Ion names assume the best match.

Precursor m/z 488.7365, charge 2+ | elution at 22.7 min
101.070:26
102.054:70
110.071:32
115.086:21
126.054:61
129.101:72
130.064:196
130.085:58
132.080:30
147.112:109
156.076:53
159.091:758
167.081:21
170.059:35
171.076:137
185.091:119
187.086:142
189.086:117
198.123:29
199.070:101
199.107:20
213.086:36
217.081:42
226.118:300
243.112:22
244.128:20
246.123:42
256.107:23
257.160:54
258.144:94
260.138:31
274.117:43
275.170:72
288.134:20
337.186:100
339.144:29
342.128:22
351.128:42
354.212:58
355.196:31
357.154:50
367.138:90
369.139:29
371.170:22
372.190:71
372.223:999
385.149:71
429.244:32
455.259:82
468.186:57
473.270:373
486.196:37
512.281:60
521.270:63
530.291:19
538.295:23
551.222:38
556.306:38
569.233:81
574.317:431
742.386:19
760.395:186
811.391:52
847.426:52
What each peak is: 147.112 y1; 275.170 y2; 372.223 y3; 473.270 y4; 574.317 y5; 760.395 y6; 847.426 y7; 217.081 b2; 129.101 y1-H2O; 130.085 y1-NH3; 257.160 y2-H2O; 258.144 y2-NH3; 354.212 y3-H2O; 355.196 y3-NH3; 455.259 y4-H2O; 556.306 y5-H2O; 742.386 y6-H2O; 372.190 y6-NH3^2+; 199.070 b2-H2O; 385.149 b3-H2O; 486.196 b4-H2O; 102.054 a1; 189.086 a2; 198.123 int PQ-CO; 199.107 int TP; 226.118 int PQ; 246.123 int SW-CO; 256.107 int SW-H2O; 260.138 int WT-CO; 274.117 int SW; 288.134 int WT; 101.070 immonium Q; 159.091 immonium W
Assignment: ESWTTPQK
Probability: 0.99
Modifications: none
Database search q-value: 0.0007
From protein: Phenylalanine--tRNA ligase beta subunit (pheT, A5FFM8)
Location: 616-623
Precursor neutral mass: 975.458 Da
Residues the ladder does not order: none

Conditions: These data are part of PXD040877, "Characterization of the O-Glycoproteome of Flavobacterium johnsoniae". The sample was sourced from Flavobacterium johnsoniae UW101. Sample conditions: strain: UW101; material: soluble fraction; extract: SDS-PAGE gel bands, trypsin digest. Digest: trypsin. Which instrument? Orbitrap Fusion Lumos.